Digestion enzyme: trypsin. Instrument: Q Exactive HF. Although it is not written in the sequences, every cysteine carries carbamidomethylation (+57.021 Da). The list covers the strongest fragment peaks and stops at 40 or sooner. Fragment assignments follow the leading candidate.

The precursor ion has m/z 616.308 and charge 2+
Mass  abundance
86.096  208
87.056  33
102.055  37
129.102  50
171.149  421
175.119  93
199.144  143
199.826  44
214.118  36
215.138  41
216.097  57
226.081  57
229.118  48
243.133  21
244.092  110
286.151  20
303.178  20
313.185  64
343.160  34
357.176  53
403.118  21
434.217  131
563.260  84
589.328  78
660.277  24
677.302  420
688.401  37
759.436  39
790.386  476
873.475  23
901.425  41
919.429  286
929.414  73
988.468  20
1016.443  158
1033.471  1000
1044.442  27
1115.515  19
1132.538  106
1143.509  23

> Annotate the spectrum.
175.119	y1 +R
303.178	y2 +Q
434.217	y3 +M
563.260	y4 +E
677.302	y5 +N
790.386	y6 +L
919.429	y7 +E
1033.471	y8 +N
1132.538	y9 +V
199.144	b2 +VV
313.185	b3 +N
286.151	y2-17
660.277	y5-17
901.425	y7-18
1016.443	y8-17
1115.515	y9-17
171.149	a2
214.118	int(VN)
215.138	int(EL-28)
216.097	int(NE-28)
226.081	int(NE-18)
243.133	int(EL)
244.092	int(NE)
343.160	int(VNE)
357.176	int(NEL)
86.096	immonium L/I
87.056	immonium N
102.055	immonium E

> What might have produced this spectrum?
VVNELNEMQR
ID confidence: firm, 99%

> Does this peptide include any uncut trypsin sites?
No missed sites.